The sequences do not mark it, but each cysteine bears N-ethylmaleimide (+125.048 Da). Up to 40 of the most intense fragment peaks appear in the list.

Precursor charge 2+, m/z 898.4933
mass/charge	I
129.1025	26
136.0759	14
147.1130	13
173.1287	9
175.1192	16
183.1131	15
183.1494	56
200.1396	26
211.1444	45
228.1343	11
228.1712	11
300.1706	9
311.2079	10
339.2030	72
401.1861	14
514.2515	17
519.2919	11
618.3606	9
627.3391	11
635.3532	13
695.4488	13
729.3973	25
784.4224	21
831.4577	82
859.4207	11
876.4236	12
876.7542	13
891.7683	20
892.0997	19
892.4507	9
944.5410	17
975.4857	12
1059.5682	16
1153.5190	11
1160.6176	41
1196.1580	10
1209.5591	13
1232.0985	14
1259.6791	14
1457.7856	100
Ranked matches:
- [+26.0157]-ALQPTVTDIPSATQLSK (85%)
Modifications: an acetaldehyde adduct on the N-terminus; Calculated mass: 1794.9727 Da; Mass error: -0.4 ppm; Bonds covered: 8 of 16; Stretches of unproven order: A1-L2, P4-T5, P10-S16
Peak labels:
y1 147.1130
y8 831.4577
y9 944.5410
y10 1059.5682
y11 1160.6176
y12 1259.6791
y14 1457.7856
y14++ 729.3973
b2 211.1444
b3 339.2030
y1-H2O 129.1025
y15-H2O++ 784.4224
b5-H2O 519.2919
b6-H2O 618.3606
a2 183.1494
a3 311.2079
int PTVTD 514.2515
int PTVTDI 627.3391

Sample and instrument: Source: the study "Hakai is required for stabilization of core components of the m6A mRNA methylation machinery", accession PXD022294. The sample originates from Drosophila melanogaster. Experimental condition: strain: S2R+; material: cells; genotype: control knockdown (lacZ dsRNA). Peptides were generated by digestion with trypsin. Fragmentation was carried out by HCD, with Q Exactive Plus as the instrument.